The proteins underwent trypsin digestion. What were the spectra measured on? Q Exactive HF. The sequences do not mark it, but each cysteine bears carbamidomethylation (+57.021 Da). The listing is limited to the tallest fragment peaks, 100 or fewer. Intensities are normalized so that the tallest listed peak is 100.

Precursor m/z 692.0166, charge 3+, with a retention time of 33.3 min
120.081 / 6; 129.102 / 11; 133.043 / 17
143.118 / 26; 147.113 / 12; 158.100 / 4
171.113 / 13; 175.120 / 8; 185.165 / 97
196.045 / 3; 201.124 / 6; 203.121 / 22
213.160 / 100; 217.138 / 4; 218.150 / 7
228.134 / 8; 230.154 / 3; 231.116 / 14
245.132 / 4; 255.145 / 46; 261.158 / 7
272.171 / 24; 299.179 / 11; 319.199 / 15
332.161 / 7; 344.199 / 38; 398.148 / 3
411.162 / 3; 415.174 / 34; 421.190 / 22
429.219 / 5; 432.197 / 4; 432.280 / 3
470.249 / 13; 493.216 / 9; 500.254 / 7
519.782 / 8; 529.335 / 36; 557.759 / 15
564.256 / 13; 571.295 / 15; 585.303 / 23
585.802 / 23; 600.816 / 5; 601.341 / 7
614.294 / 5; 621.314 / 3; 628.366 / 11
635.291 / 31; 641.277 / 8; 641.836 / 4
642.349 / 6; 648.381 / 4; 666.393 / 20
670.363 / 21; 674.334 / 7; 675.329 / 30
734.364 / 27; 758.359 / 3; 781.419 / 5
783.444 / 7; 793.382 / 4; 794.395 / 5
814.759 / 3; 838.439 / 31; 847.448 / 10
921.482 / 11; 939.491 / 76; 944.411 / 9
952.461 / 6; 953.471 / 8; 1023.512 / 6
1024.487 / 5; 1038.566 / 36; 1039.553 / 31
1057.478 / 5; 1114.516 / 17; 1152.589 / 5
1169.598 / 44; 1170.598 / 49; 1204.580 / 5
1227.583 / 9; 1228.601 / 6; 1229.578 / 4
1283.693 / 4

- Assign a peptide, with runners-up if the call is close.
  AVGAGNSGKQEDIIVAANM(+15.99)GR, probability 99%

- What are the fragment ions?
  y1 = 175.120, y4 = 493.216, y5 = 564.256, y6 = 635.291, y7 = 734.364, y8 = 847.448, y11 = 1204.580, y19^2 = 952.461, b2 = 171.113, b3 = 228.134, b8 = 614.294, b11^2 = 500.254, b12 = 1114.516, b12^2 = 557.759, b13 = 1227.583, y4-CH4SO = 429.219, y6-CH4SO = 571.295, y7-CH4SO = 670.363, y8-CH4SO = 783.444, y15-NH3^2 = 794.395, a2 = 143.118
Probable second peptide in the scan: VIMVTGDHPITAK, charge 2, m/z 691.38; its peaks: y1 = 147.113, b2 = 213.160, y2 = 218.150, y3 = 319.199, b3 = 344.199, y4 = 432.280, y5 = 529.335, b6 = 601.341, y6 = 666.393, y7 = 781.419, y8 = 838.439, y9 = 939.491, y11 = 1169.598